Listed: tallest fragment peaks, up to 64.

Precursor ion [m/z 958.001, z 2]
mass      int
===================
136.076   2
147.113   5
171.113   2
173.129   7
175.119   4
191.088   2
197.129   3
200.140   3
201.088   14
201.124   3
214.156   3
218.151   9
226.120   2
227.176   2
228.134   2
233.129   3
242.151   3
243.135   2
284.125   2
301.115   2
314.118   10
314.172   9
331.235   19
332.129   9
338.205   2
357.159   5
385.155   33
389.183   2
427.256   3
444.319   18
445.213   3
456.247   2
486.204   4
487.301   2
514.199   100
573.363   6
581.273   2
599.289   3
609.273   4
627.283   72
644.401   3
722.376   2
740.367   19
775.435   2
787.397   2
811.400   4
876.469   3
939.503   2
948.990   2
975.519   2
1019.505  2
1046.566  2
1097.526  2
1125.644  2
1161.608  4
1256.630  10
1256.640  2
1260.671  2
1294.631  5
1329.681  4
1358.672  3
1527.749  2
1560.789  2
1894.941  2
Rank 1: QLLDGQVDAVTTDDAILK
Estimated confidence: 90%
Modifications: none
Matched intensity: 10%
Cleavages seen: 9 of 17
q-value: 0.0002
Source protein: ABC transporter glutamine-binding protein GlnH (glnH3, A0ABY3Z228)
Species: Streptomyces rimosus
Measured neutral mass: 1913.987 Da
Peaks accounted for: y1 +K 147.11, y4 +AIL 444.32, y7 +TDD 775.44, y8 +T 876.47, y10 +AV 1046.57, y11 +D 1161.61, y12 +V 1260.67, y15 +DGQ 1560.79, b2 +QL 242.15, b3-NH3 338.21, a2 214.16, precursor-H2O²⁺ 948.99

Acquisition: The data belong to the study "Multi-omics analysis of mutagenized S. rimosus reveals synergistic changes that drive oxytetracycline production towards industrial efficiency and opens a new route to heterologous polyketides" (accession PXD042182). Sample origin: Streptomyces rimosus subsp. rimosus. The sample: material: cells. Digested with trypsin. Tandem mass spectra were obtained on Q Exactive HF. Charge deconvolution was applied to those fragments whose charge was readable.